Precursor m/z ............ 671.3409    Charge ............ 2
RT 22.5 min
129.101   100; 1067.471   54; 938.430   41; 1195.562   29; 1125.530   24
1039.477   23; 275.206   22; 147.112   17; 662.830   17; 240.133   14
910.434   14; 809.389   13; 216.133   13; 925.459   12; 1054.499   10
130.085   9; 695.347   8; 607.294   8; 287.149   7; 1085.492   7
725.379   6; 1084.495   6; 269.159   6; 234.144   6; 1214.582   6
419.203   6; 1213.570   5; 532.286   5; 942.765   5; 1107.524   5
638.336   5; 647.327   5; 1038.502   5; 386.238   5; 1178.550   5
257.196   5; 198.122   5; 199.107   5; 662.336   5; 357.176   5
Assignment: FRDLYNEEKK
Match probability: 0.99
Runners-up: none found
Modifications: none; Formula: C60H92N16O19; Calculated monoisotopic mass: 1340.6725 Da; Precursor mass error: -3.9 ppm; Share of listed intensity explained: 72%; Source protein: Candidate beta-D-/alpha-L glycosyltransferase Glycosyltransferase family 2 (Fjoh_2515, A5FGX7); Organism: Flavobacterium johnsoniae; Order not fixed by the main ion series: F1-R2
Fragment matches: 129.101: y1-H2O, 130.085: y1-NH3, 147.112: y1, 257.196: y2-H2O, 275.206: y2, 287.149: b2-NH3, 386.238: y3-H2O, 419.203: b3, 532.286: b4, 647.327: y5, 662.336: precursor-H2O++, 662.830: precursor-NH3++, 695.347: b5, 809.389: b6, 910.434: a7, 938.430: b7, 1038.502: y8, 1039.477: a8, 1067.471: b8, 1178.550: b9-NH3, 1195.562: b9
Probably mixed in: SKAEAESLYQSK [z=2] - 216.133: b2, 234.144: y2, 725.379: y6, 925.459: y8, 1054.499: y9, 1107.524: b10, 1125.530: y10

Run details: Organism of origin: Flavobacterium johnsoniae UW101. Sample conditions: strain: UW101; extract: SDS-PAGE gel bands, trypsin digest. Cleaved with trypsin. Instrument: Orbitrap Fusion Lumos.